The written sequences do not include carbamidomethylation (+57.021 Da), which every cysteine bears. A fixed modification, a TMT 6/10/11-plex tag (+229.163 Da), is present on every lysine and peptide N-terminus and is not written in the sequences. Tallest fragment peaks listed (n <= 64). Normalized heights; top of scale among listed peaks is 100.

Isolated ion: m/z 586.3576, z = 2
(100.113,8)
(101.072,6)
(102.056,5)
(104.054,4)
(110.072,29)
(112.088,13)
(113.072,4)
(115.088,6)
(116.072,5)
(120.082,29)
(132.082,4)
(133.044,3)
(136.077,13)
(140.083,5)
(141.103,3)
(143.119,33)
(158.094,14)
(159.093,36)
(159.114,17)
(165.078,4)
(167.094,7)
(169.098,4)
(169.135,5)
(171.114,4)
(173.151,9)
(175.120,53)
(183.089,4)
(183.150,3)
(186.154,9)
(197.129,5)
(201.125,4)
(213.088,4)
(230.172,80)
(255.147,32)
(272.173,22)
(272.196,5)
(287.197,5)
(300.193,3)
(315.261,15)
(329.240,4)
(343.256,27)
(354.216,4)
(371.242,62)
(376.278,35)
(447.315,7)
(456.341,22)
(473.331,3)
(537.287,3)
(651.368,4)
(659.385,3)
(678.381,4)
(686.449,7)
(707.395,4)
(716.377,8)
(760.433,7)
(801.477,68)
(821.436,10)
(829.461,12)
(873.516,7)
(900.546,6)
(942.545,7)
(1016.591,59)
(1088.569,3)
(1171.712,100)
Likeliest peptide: LLMVDVPR [firm]
Precursor error: +0.8 ppm
Share of listed intensity explained: 55%
Bonds covered: 6 of 7
Protein match: Conserved hypothetical membrane protein (H16_B0060, Q0K558)
Organism: Cupriavidus necator
Cleavage: one end was not made by the enzyme
Peaks accounted for:
M immonium	104.054
R-NH3 immonium	112.088
y1-NH3	158.094
y1	175.120
cleaved tag	230.172
y2-NH3	255.147
y2	272.173
a1	315.261
b1	343.256
y3-NH3	354.216
y3	371.242
b2	456.341
b4	686.449
y6	716.377
b5	801.477
y7	829.461
b6	900.546
precursor	1171.712

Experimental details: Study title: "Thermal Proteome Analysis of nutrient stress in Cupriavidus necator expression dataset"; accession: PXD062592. The origin of the sample is Cupriavidus necator H16. Conditions of this sample: strain: H16; material: cells. Enzymatic digestion was performed using trypsin. Measured on Q Exactive. The peak lists were processed by MaxQuant, which moves fragments of known charge to their 1+ m/z.